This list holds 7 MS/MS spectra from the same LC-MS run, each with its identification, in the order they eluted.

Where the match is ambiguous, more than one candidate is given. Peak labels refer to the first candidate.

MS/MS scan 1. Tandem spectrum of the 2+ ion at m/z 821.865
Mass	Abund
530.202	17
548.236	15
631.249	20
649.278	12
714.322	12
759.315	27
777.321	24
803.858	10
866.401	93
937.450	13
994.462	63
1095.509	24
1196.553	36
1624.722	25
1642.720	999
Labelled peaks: 1642.720 parent | 866.401 y_8 | 994.462 y_10 | 1196.553 y_12 | 759.315 b_8-H2O | 777.321 b_8 | 1095.509 y_11 | 631.249 b_6-H2O | 530.202 b_5-H2O | 937.450 y_9
Assignment: TDETTTGAPAEDAAHR - 90%
Modifications: none | Bonds covered: 5 of 15

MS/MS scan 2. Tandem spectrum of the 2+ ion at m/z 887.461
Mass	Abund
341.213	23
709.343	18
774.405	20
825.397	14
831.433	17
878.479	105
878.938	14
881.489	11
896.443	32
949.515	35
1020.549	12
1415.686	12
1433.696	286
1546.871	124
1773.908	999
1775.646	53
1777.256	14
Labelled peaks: 1773.908 parent | 1433.696 y_14 | 878.479 y_8 | 949.515 y_9 | 896.443 b_9 | 341.213 b_3 | 878.938 parent-NH3 2+ | 825.397 b_8 | 1020.549 y_10 | 1415.686 y_14-H2O
Assignment: NILPDSNAAPALQGHQK - 90%
Modifications: none | Bonds covered: 4 of 16

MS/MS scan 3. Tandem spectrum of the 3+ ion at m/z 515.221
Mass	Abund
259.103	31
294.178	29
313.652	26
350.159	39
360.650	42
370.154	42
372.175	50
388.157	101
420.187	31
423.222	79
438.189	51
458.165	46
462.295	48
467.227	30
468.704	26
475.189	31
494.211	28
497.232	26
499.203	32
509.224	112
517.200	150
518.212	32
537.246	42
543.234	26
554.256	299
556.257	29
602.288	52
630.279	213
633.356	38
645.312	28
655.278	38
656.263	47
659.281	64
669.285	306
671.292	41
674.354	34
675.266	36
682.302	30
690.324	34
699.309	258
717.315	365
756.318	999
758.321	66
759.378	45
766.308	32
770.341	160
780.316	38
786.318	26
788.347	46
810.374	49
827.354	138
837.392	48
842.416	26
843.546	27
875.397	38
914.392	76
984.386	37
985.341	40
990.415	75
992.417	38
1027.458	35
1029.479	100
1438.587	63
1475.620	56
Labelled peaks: 756.318 y_6 | 717.315 b_6 | 669.285 y_5 | 554.256 y_4 | 699.309 b_6-H2O | 630.279 b_5 | 770.341 b_7-H2O | 517.200 b_4 | 827.354 y_7 | 509.224 parent-H2O 3+ | 388.157 b_3 | 423.222 y_3 | 914.392 y_8 | 990.415 b_9 | 602.288 a_5 | 438.189 b_8 2+ | 788.347 b_7 | 370.154 b_3-H2O | 537.246 y_4-NH3 | 350.159 b_6-H2O 2+ | 875.397 b_8 | 1027.458 y_9 | 259.103 b_4 2+ | 294.178 y_2
Assignment: SYHELSASDMEFK - 99%
Modifications: none | Bonds covered: 9 of 12

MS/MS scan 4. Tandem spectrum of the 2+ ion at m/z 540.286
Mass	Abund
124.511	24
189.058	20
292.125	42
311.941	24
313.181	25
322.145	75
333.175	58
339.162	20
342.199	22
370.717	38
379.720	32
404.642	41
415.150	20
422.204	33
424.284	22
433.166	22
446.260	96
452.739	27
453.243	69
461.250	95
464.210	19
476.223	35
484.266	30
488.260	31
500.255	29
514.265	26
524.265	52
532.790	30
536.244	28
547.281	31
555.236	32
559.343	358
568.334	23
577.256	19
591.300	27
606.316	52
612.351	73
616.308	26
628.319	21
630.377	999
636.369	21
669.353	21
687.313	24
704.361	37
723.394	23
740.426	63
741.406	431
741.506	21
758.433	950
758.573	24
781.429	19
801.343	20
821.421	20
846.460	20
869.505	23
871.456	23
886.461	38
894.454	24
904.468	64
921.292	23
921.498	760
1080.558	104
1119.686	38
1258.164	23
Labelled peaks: 630.377 y_6 | 758.433 y_7 | 921.498 y_8 | 741.406 y_7-NH3 | 559.343 y_5 | 446.260 y_4 | 461.250 y_8 2+ | 322.145 b_3 | 904.468 y_8-NH3 | 740.426 y_7-H2O | 333.175 y_3 | 292.125 internal YQ | 370.717 y_7-H2O 2+ | 379.720 y_7 2+ | 488.260 y_9-NH3 2+ | 452.739 y_8-NH3 2+ | 616.308 b_6-H2O | 433.166 b_4-NH3 | 342.199 internal LLD
Assignment: SAYQALLDAK - 99%
Modifications: none | Bonds covered: 6 of 9

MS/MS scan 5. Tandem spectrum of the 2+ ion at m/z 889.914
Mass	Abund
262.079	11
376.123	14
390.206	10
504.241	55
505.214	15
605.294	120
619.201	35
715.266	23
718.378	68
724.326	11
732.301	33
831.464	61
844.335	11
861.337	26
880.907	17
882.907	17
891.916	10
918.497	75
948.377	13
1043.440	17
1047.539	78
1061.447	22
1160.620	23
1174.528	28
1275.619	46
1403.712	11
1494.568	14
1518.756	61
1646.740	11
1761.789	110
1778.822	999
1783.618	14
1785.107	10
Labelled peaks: 1778.822 parent | 605.294 y_5 | 1047.539 y_9 | 918.497 y_8 | 718.378 y_6 | 831.464 y_7 | 504.241 y_4 | 619.201 b_5 | 732.301 b_6 | 1174.528 b_10 | 861.337 b_7 | 715.266 b_6-NH3 | 1160.620 y_10 | 1061.447 b_9 | 1043.440 b_9-H2O | 880.907 parent-H2O 2+ | 376.123 b_3 | 948.377 b_8 | 1403.712 y_12 | 262.079 b_2 | 390.206 y_3
Assignment: TC[Carbamidomethyl]NQDIESLITNTNR - 99%
Modifications: carbamidomethylation on C2 | Bonds covered: 10 of 14

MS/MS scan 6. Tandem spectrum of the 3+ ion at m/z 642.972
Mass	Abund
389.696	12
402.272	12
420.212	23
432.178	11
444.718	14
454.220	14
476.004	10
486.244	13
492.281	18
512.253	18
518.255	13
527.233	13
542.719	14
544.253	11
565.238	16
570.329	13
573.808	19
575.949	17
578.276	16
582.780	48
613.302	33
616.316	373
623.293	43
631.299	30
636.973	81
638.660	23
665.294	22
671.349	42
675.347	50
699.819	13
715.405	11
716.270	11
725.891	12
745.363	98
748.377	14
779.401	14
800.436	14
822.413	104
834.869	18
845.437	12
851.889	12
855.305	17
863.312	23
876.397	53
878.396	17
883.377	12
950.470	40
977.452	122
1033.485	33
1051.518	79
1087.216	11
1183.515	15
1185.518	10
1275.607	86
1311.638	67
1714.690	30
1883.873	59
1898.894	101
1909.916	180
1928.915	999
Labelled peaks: 616.316 y_5 | 977.452 y_8 | 822.413 b_8 | 745.363 y_6 | 636.973 parent-H2O 3+ | 1051.518 b_10 | 876.397 y_7 | 675.347 b_7 | 582.780 b_11-H2O 2+ | 950.470 b_9 | 544.253 y_9-H2O 2+
Assignment: KPSFSAGFQTMEPSAWR - 90%
Modifications: none | Bonds covered: 6 of 16

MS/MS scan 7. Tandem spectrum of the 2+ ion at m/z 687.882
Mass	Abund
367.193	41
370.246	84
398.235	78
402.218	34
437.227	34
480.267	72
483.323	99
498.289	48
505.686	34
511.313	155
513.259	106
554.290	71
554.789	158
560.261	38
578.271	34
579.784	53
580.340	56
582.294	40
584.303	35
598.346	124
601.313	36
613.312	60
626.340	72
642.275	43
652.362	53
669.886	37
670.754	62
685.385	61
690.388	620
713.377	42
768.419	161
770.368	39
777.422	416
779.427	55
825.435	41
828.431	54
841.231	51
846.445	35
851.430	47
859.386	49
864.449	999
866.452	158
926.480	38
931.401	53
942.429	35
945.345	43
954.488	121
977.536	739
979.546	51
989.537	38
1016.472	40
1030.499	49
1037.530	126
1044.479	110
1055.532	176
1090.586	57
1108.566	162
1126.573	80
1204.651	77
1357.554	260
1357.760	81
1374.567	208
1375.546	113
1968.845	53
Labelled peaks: 864.449 y_8 | 977.536 y_9 | 690.388 y_6 | 777.422 y_7 | 511.313 b_6 | 598.346 b_7 | 483.323 a_6 | 398.235 b_5 | 1204.651 y_12 | 480.267 y_9-H2O 2+ | 685.385 b_8 | 580.340 b_7-H2O | 846.445 y_8-H2O
Assignment: GLGGLLSSPIYAAR - 90%
Modifications: none | Bonds covered: 5 of 13

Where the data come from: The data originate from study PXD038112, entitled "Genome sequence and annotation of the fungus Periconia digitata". The material is from Periconia digitata. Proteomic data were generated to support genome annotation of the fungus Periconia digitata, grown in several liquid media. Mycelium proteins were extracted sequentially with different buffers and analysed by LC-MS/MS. Sample details: strain: Y3 (CNCM I-4278); material: mycelium. Proteins were proteolysed with trypsin. Note that the instrument was timsTOF Pro.